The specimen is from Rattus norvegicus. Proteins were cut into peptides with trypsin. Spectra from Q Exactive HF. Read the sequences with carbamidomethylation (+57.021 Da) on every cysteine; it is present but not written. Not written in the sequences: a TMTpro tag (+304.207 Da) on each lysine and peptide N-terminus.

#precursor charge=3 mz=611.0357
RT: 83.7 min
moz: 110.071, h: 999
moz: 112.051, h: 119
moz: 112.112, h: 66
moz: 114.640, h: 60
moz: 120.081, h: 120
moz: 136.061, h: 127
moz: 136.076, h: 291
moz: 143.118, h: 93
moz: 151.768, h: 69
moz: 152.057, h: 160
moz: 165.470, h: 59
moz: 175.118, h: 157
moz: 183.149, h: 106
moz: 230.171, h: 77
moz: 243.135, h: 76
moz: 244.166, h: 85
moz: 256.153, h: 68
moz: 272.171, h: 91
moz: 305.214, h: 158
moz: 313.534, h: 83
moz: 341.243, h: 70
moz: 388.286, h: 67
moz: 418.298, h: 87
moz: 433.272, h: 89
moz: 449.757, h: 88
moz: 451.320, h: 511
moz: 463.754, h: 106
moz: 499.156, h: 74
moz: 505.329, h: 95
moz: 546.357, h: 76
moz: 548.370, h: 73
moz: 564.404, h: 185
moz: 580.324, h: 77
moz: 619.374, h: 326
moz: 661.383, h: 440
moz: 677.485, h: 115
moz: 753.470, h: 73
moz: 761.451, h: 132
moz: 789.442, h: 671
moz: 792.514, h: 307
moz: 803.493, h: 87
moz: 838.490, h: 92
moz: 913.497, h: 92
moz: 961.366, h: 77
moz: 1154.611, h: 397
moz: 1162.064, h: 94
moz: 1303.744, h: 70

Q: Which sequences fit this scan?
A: QLDQHLDILK - 0.99

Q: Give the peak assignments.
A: 110.071 = immonium H, 305.214 = cleaved tag, 433.272 = b(1), 451.320 = y(1), 463.754 = b(5)++, 546.357 = b(2), 564.404 = y(2), 661.383 = b(3), 677.485 = y(3), 761.451 = a(4), 789.442 = b(4), 792.514 = y(4), 1154.611 = b(7)

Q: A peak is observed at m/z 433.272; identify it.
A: The peak at m/z 433.272 belongs to b(1), i.e. the first residue (Q), charge 1+.

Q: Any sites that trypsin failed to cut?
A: None.

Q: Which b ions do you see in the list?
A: b1, b2, b3, b4, b5 and b7.

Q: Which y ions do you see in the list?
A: y1, y2, y3 and y4.